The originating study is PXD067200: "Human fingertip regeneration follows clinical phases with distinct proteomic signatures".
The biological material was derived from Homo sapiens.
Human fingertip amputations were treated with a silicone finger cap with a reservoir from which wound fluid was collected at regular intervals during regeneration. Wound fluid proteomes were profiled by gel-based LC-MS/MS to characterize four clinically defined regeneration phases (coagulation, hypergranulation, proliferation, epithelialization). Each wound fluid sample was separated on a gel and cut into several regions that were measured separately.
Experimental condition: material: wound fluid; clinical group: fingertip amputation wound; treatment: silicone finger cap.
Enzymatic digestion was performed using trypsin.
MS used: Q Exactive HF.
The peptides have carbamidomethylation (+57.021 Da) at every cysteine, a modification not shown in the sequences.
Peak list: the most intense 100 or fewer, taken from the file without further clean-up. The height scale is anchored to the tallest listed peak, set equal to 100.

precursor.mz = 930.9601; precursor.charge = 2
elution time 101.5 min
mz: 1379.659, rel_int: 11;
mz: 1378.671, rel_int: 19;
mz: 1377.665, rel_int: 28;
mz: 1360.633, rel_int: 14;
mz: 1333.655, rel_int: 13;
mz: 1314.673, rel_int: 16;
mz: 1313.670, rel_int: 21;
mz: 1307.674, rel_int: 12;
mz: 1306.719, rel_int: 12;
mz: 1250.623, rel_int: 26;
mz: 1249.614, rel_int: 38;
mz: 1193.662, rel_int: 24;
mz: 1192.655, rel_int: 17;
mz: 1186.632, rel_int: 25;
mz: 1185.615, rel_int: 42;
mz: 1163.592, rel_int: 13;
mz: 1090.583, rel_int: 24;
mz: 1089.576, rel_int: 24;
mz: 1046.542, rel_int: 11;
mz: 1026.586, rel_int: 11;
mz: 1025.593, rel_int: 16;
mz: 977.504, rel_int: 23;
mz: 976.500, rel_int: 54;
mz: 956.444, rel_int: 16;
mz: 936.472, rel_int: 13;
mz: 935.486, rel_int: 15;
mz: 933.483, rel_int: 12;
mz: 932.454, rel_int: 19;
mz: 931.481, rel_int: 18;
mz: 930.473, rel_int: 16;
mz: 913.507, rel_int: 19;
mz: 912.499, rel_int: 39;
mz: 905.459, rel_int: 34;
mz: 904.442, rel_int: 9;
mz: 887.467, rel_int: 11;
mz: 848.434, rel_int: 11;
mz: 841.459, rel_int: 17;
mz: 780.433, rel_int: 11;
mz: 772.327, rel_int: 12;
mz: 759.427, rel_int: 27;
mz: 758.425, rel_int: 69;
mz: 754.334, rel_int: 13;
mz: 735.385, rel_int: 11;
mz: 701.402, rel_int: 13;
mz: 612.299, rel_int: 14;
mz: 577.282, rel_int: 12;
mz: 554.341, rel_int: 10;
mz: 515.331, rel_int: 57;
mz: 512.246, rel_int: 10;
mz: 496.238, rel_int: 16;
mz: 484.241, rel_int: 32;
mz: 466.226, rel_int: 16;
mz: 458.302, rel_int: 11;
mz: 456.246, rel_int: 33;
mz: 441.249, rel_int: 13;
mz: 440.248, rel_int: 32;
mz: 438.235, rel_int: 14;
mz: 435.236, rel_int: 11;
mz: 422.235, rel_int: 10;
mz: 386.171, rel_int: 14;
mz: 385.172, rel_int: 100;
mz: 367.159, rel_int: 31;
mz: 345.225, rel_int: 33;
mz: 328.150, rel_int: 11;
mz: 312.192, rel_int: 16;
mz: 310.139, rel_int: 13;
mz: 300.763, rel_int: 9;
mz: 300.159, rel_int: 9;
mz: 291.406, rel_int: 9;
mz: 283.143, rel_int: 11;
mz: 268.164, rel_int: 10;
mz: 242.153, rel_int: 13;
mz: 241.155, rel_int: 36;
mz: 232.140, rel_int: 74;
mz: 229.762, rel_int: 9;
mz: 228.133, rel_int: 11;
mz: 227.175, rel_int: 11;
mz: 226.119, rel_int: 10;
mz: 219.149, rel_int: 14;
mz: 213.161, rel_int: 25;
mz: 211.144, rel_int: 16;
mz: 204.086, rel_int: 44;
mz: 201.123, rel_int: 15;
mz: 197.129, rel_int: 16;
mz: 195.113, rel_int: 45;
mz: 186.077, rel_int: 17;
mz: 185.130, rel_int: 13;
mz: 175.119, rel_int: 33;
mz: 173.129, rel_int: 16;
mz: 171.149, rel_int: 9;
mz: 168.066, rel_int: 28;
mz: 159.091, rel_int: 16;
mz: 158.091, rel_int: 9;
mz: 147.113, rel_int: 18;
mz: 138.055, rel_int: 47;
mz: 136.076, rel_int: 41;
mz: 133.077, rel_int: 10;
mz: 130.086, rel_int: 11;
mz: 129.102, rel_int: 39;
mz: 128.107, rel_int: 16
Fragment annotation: y1 +R (175.12), y2 +G (232.14), y3 +L (345.23), y4 +L (458.30), y5 +G (515.33), y6 +W (701.40), y7 +G (758.43), y8 +M(ox) (905.46), y9 +A (976.50), y10 +L (1089.58), y11 +C (1249.61), y12 +Q (1377.67), b5 (484.24), b6 +Q (612.30), b7 +C (772.33), b9 +LA (956.44), y1-NH3 (158.09), y8-CH4SO (841.46), y9-CH4SO (912.50), y11-CH4SO (1185.62), y12-CH4SO (1313.67), y12-NH3 (1360.63), b7-H2O (754.33), a1 (129.10), a3 (300.16), immonium W (159.09), y7 13C (759.43), y9-CH4SO 13C (913.51), y9 13C (977.50), y10 13C (1090.58), y11 13C (1250.62), y12-CH4SO 13C (1314.67), y12 13C (1378.67)
Rank 1: (carb)-LGNGVQCLAM(ox)GWGLLGR (prob. 65%)
Measured neutral mass: 1859.906 Da